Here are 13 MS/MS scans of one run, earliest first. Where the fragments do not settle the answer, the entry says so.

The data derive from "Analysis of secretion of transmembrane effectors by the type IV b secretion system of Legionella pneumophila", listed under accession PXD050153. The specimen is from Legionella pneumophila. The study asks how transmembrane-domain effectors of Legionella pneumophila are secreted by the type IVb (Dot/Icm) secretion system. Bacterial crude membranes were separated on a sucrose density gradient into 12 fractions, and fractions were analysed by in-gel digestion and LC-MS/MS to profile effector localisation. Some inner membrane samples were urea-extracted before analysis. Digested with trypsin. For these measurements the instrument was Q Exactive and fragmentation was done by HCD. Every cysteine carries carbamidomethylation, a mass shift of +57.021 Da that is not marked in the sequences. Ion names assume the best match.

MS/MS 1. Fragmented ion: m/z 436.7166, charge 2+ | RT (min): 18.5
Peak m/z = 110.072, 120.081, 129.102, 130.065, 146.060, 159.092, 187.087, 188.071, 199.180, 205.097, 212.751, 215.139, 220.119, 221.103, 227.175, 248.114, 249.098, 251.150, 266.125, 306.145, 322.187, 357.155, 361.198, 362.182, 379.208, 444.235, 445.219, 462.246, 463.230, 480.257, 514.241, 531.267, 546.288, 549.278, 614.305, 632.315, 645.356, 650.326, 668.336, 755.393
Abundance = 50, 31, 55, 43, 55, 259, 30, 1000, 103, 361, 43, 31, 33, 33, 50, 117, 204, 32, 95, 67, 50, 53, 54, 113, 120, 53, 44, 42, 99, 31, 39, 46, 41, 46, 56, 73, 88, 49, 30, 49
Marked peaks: -
Putative peptide: no confident match

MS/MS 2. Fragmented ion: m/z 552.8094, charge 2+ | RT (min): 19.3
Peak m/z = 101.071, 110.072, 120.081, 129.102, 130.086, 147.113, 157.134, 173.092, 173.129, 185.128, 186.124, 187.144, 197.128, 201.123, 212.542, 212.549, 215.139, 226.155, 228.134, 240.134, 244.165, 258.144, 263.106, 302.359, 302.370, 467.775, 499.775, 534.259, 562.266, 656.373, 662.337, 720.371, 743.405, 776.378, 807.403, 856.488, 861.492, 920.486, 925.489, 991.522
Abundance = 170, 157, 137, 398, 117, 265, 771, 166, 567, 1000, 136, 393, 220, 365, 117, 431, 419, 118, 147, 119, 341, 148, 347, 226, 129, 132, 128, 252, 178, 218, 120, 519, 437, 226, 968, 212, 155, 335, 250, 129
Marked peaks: 147.113 [y(1)]; 720.371 [y(7)]; 807.403 [y(8)]; 920.486 [y(9)]; 991.522 [y(10)]; 185.128 [b(2)]; 129.102 [y(1)-H2O]; 130.086 [y(1)-NH3]; 258.144 [y(2)-NH3]; 656.373 [y(7)-CH4SO]; 743.405 [y(8)-CH4SO]; 856.488 [y(9)-CH4SO]; 157.134 [a(2)]; 101.071 [immonium Q]
Putative peptide: LALSGGM(ox)ALQK
Certainty: 95%

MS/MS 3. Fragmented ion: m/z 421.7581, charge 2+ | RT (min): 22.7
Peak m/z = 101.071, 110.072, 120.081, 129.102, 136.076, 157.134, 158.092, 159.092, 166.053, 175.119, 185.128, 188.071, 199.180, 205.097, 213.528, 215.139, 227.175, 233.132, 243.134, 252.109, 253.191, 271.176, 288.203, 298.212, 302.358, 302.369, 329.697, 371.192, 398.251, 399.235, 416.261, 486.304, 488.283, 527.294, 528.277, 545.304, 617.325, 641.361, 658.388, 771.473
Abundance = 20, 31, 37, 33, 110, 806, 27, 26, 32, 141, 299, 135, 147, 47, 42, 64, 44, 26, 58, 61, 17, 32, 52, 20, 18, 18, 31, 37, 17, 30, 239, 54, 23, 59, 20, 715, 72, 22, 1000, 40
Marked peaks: 175.119 [y(1)]; 288.203 [y(2)]; 416.261 [y(3)]; 545.304 [y(4)]; 658.388 [y(5)]; 329.697 [y(5)(2+)]; 771.473 [y(6)]; 185.128 [b(2)]; 298.212 [b(3)]; 158.092 [y(1)-NH3]; 271.176 [y(2)-NH3]; 398.251 [y(3)-H2O]; 399.235 [y(3)-NH3]; 527.294 [y(4)-H2O]; 528.277 [y(4)-NH3]; 641.361 [y(5)-NH3]; 157.134 [a(2)]; 199.180 [int LI-CO]; 215.139 [int IE-CO]; 227.175 [int LI]; 243.134 [int IE]; 371.192 [int IEQ]; 101.071 [immonium Q]
Putative peptide: ALIEQLR
Certainty: 98%

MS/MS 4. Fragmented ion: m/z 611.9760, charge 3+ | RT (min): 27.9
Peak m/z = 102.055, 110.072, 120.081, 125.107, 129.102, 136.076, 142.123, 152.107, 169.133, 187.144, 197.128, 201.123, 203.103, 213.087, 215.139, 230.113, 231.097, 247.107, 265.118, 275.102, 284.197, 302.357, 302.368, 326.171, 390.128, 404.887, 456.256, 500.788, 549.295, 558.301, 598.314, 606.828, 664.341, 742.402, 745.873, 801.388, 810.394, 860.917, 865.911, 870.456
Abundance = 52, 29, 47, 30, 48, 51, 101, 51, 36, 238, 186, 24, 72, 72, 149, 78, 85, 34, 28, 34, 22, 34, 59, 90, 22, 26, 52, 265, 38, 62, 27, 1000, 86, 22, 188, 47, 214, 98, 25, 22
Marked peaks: -
Putative peptide: no peptide assigned

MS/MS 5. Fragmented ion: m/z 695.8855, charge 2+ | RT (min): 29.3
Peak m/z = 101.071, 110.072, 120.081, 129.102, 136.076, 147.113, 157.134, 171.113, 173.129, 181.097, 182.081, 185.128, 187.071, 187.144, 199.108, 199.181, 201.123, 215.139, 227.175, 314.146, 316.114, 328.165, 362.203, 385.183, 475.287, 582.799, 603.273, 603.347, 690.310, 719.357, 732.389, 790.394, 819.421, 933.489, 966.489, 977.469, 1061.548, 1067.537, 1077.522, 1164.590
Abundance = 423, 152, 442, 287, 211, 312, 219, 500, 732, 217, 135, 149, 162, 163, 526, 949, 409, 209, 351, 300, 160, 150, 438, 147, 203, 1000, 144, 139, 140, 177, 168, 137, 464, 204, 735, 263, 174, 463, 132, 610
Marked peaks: 147.113 [y(1)]; 362.203 [y(3)]; 475.287 [y(4)]; 603.347 [y(5)]; 732.389 [y(6)]; 819.421 [y(7)]; 966.489 [y(8)]; 1067.537 [y(9)]; 1164.590 [y(10)]; 582.799 [y(10)(2+)]; 227.175 [b(2)]; 129.102 [y(1)-H2O]; 199.181 [a(2)]; 171.113 [int PT-CO]; 173.129 [int IS-CO]; 181.097 [int PT-H2O]; 199.108 [int PT]; 201.123 [int IS]; 690.310 [int PTFSEQ]; 101.071 [immonium Q]; 120.081 [immonium F]
Putative peptide: ILPTFSEQISQK
Certainty: 99%

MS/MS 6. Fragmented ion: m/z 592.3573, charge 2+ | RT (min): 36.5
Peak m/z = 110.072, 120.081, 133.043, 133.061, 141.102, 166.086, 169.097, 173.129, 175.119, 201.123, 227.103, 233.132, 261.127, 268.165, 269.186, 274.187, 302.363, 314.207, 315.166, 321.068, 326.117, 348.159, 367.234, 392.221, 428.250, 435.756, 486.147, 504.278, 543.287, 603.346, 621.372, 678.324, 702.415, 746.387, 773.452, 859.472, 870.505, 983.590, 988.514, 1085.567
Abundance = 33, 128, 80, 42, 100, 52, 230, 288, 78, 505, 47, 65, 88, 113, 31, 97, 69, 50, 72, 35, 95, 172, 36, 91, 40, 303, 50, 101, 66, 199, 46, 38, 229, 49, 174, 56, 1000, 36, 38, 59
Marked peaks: 175.119 [y(1)]; 274.187 [y(2)]; 773.452 [y(7)]; 870.505 [y(8)]; 435.756 [y(8)(2+)]; 983.590 [y(9)]; 201.123 [b(2)]; 314.207 [b(3)]; 173.129 [a(2)]
Putative peptide: SLLPTLGDLVR
Certainty: 75%

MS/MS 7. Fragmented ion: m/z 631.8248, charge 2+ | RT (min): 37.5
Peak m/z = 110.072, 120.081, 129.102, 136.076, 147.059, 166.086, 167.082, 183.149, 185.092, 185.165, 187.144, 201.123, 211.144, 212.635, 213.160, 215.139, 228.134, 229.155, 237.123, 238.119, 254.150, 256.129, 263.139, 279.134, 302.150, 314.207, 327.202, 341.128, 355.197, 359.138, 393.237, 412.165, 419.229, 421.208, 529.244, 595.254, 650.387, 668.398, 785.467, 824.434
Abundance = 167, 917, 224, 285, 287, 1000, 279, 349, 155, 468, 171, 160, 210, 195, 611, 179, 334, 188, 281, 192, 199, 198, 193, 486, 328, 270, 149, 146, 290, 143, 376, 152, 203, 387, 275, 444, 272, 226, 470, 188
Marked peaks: -
Putative peptide: not identified

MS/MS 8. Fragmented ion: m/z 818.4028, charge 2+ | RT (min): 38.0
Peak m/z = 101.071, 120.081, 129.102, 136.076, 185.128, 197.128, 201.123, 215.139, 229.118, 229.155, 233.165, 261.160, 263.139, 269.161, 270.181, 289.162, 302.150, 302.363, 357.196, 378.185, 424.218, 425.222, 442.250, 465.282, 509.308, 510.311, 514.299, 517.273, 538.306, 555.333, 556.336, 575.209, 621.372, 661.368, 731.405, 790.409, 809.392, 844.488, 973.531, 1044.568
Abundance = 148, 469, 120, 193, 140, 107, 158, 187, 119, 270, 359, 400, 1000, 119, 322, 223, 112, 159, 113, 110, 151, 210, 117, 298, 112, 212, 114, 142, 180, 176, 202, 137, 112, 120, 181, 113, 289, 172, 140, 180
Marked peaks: 289.162 [y(3)]; 517.273 [y(5)]; 731.405 [y(7)]; 844.488 [y(8)]; 973.531 [y(9)]; 1044.568 [y(10)]; 357.196 [y(7)-H2O(2+)]; 575.209 [b(5)-NH3]; 101.071 [a(1)]; 809.392 [parent-H2O(2+)]; 120.081 [immonium F]
Putative peptide: QSFNDAELTILDGGR
Certainty: 90%

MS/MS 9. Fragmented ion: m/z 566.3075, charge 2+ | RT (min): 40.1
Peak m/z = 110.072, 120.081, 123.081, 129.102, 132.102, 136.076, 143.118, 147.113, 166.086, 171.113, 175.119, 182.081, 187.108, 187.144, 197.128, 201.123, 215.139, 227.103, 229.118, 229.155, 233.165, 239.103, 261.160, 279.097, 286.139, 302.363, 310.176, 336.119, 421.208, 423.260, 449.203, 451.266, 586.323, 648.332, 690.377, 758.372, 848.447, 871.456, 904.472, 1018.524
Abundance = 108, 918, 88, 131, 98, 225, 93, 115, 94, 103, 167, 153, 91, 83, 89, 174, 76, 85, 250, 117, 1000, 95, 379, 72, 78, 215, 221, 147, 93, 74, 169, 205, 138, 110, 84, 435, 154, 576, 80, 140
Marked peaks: 147.113 [y(1)]; 310.176 [y(2)]; 423.260 [y(3)]; 586.323 [y(4)]; 758.372 [y(6)]; 871.456 [y(7)]; 1018.524 [y(8)]; 261.160 [b(2)]; 129.102 [y(1)-H2O]; 233.165 [a(2)]; 143.118 [int IG-CO]; 171.113 [int IG]; 279.097 [int DY]; 286.139 [int IGD]; 336.119 [int GDY]; 449.203 [int IGDY]; 120.081 [immonium F]; 136.076 [immonium Y]
Putative peptide: LFIGDYLYK
Certainty: 99%

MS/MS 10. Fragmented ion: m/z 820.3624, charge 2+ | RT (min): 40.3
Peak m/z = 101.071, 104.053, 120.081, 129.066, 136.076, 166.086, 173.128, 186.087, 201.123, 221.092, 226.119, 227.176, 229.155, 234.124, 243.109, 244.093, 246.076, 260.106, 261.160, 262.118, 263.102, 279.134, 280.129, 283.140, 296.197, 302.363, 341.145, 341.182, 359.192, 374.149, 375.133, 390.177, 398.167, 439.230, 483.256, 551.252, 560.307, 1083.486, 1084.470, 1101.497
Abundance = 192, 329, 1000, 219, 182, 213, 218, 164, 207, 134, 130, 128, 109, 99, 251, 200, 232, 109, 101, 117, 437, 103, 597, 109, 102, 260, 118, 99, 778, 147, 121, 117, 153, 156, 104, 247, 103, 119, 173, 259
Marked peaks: -
Putative peptide: no peptide assigned

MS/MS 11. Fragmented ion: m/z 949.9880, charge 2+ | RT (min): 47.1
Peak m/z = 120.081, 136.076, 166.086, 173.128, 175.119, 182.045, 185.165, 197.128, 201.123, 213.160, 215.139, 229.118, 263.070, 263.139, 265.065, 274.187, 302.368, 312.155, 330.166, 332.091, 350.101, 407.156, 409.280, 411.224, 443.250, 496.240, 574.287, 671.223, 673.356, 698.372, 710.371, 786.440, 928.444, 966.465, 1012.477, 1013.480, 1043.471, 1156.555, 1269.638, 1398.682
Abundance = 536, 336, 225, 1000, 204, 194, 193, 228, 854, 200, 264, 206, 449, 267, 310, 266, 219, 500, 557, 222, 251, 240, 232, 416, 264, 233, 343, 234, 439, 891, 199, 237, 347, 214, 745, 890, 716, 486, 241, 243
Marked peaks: -
Putative peptide: no confident match

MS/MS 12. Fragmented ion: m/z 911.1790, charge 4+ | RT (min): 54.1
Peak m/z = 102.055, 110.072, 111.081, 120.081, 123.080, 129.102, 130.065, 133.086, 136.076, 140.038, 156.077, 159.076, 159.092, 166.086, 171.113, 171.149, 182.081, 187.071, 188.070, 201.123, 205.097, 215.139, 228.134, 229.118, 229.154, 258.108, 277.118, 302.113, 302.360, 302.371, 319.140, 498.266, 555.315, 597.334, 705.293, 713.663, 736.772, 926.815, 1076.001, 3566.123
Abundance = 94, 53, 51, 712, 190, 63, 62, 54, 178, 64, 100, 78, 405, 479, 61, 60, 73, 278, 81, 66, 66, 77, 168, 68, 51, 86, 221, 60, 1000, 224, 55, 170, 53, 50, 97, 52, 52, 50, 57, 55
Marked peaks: -
Putative peptide: no peptide assigned

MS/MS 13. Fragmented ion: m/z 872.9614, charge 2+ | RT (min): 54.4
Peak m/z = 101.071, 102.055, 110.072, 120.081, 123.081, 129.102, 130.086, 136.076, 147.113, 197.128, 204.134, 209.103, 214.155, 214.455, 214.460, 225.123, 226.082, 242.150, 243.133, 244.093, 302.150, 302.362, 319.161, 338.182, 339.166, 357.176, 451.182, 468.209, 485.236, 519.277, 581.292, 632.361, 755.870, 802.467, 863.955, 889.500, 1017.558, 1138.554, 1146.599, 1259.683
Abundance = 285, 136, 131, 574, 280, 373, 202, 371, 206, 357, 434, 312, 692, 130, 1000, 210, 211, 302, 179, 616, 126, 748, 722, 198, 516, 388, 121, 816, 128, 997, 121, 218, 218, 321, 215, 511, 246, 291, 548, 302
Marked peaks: -
Putative peptide: unknown
Seems to contain ions of: QINELEQSGLITVDGK, 2+, precursor 872.46. Ions: 147.113 [y(1)]; 204.134 [y(2)]; 242.150 [b(2)]; 319.161 [y(3)]; 485.236 [b(4)]; 519.277 [y(5)]; 632.361 [y(6)]; 802.467 [y(8)]; 889.500 [y(9)]; 1017.558 [y(10)]; 1146.599 [y(11)]; 1259.683 [y(12)]